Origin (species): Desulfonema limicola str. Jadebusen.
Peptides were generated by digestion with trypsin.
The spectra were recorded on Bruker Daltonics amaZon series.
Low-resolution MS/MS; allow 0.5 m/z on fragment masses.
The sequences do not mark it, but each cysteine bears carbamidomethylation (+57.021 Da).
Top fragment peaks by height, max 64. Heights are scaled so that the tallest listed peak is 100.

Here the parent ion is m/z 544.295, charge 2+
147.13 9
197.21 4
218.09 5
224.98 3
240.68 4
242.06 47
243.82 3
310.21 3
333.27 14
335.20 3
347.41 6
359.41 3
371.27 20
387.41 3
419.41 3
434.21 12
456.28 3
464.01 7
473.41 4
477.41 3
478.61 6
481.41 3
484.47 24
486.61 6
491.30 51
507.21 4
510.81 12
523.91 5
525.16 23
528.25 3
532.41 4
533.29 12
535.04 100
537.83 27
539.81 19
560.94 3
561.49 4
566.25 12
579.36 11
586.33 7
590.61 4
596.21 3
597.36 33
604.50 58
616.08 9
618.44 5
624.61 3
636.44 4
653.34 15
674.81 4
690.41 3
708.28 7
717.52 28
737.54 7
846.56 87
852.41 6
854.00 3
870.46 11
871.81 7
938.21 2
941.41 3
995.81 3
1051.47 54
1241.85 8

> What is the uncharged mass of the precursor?
A neutral mass of 1086.575 Da follows from (m/z − 1.00728) × 2.

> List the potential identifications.
LQEILGTDAK
Reliability: 99%
Alternative assignments: n/a

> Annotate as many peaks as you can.
m/z 147.13: y1
m/z 218.09: y2
m/z 242.06: b2
m/z 333.27: y3
m/z 359.41: y7^2
m/z 371.27: b3
m/z 434.21: y4
m/z 456.28: a4
m/z 473.41: y5-H2O
m/z 484.47: b4
m/z 491.30: y5
m/z 535.04: p-H2O^2
m/z 579.36: b5-H2O
m/z 586.33: y6-H2O
m/z 597.36: b5
m/z 604.50: y6
m/z 636.44: b6-H2O
m/z 717.52: y7
m/z 737.54: b7-H2O
m/z 846.56: y8
m/z 852.41: b8-H2O
m/z 870.46: b8
m/z 941.41: b9

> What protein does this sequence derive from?
Bifunctional purine biosynthesis protein PurH domain-containing protein (dnl_28010, A0A975B8A4), residues 54 to 63.

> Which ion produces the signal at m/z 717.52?
The ion observed at m/z 717.52 is y7. It represents the last 7 residues (ILGTDAK), charge 1+.

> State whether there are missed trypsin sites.
None present.